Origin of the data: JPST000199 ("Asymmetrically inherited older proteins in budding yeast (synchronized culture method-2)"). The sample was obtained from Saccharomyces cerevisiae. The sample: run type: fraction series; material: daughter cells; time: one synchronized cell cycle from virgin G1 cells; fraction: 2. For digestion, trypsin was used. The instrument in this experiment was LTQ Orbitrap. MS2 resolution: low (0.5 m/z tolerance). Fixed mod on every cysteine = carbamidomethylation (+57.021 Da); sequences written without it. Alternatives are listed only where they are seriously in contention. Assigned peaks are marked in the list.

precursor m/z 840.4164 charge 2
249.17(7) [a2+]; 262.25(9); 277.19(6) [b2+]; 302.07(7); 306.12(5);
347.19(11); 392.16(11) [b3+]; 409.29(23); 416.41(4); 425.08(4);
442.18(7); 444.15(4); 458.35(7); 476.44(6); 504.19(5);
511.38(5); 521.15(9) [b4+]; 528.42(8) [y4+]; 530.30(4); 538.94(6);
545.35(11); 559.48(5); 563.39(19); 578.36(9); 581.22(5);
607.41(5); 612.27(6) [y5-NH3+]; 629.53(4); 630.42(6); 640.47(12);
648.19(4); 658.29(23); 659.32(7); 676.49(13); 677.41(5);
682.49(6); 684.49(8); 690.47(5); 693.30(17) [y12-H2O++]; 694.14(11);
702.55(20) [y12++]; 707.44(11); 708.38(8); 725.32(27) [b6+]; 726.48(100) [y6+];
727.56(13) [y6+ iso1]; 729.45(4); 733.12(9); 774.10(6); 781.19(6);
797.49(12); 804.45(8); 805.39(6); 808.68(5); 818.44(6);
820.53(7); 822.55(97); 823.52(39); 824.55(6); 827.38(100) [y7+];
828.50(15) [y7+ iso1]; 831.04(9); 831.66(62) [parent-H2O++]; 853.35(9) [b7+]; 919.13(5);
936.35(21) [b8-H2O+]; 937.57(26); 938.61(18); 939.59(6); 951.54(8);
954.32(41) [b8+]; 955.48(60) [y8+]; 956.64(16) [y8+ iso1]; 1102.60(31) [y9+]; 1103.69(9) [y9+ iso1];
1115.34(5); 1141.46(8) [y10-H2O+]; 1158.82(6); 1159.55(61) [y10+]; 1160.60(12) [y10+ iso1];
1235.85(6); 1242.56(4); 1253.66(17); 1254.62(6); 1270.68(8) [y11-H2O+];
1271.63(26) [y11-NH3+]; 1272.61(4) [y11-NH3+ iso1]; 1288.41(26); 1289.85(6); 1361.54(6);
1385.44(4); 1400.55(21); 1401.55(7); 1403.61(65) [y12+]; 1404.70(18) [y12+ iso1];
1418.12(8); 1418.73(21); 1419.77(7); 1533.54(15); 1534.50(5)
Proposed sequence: YIDEGFQTPTLFDK(+6)
P(correct): 0.99
Modifications: a heavy SILAC label on K14 | Calculated mass: 1678.8186 Da | Error: -0.2 ppm | Bond coverage: 8 of 13 | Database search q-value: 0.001 | Organism: Saccharomyces cerevisiae